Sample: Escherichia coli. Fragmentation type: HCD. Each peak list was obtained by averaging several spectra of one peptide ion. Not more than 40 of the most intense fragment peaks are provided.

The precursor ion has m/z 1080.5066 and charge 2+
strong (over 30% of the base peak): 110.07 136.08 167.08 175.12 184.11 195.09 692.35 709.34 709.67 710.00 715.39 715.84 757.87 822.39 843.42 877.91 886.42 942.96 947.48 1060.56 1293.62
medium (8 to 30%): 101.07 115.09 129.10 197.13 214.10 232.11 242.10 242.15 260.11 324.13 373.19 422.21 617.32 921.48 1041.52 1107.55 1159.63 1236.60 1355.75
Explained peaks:
175.12: y1+
617.32: y5+
843.42: y7+
1041.52: y9+
692.35: y12++
757.87: y13++
822.39: y14++
886.42: y15++
942.96: y16++
877.91: y15-NH3++
101.07: a1+
Best candidate: QM(+15.99)LQEMGREPTPEELAER - 0.50 or QMLQEM(+15.99)GREPTPEELAER - 0.50
The site of the modification is ambiguous.
Species: Escherichia coli